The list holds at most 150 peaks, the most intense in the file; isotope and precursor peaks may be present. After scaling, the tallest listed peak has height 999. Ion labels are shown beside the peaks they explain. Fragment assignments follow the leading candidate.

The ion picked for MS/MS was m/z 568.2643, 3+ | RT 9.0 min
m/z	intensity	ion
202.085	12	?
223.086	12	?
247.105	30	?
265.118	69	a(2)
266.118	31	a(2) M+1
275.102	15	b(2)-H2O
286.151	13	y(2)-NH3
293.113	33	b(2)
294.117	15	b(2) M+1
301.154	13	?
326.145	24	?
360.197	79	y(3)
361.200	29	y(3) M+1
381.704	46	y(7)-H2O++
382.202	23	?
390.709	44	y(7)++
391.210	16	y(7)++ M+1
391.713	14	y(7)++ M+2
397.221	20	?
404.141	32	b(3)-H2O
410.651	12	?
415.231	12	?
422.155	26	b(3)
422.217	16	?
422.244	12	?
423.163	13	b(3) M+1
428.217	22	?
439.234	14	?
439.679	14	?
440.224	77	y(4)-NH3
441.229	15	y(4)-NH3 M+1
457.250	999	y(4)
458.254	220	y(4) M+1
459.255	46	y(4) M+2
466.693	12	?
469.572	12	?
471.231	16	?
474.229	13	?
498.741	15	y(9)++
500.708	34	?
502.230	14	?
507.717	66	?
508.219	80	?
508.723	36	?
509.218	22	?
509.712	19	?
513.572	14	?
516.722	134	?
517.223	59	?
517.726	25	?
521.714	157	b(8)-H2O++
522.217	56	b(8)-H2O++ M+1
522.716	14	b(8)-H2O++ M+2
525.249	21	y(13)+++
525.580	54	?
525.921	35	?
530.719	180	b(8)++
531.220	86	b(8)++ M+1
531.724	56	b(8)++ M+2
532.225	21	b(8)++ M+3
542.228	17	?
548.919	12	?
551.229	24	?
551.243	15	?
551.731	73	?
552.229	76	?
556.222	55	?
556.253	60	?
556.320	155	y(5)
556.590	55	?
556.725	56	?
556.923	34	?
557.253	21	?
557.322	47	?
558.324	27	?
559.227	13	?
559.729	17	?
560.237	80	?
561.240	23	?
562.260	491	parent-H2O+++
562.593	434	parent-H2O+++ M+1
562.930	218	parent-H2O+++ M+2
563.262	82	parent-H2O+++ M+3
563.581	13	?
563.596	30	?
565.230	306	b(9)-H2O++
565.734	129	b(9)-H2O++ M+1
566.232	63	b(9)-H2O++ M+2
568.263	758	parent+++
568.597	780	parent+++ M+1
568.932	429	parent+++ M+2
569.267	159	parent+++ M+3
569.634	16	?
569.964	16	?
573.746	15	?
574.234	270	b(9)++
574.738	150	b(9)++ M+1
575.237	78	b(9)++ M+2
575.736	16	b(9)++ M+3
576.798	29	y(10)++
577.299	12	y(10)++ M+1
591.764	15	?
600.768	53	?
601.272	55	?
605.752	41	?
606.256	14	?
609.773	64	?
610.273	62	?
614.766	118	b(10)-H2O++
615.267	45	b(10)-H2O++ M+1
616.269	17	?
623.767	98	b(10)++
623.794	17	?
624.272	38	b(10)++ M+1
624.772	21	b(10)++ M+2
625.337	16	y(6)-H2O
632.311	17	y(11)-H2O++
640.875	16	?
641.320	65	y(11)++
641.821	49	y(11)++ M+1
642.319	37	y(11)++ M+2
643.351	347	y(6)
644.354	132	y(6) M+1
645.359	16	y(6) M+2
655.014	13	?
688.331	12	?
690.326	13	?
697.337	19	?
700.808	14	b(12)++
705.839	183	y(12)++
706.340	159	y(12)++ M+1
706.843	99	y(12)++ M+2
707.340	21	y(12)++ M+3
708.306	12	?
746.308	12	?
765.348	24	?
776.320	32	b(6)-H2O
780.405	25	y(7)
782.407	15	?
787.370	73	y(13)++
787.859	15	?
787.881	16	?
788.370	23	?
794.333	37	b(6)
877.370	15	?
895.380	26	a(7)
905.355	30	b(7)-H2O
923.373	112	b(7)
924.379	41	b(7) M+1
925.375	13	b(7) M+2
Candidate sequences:
#1 EYEERSEHSVPGQR (confidence 0.99)
PTMs: none; Elemental formula: C70H107N23O27; Calculated mass: 1701.7707 Da; Mass error: +0.2 ppm; Explained intensity: 80%; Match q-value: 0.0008; Species: Cicer arietinum; Peptide ends: one end was not made by the enzyme

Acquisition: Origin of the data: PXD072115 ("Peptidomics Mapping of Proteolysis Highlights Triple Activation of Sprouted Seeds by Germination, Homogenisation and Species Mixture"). Endogenous peptides loaded on EvoTips; EvoSep One 30 samples-per-day method on a C18 Endurance column (15 cm), 44 min gradient; timsTOF Pro positive mode with TIMS and PASEF data-dependent acquisition, m/z 100-1700. Data were collected on timsTOF Pro.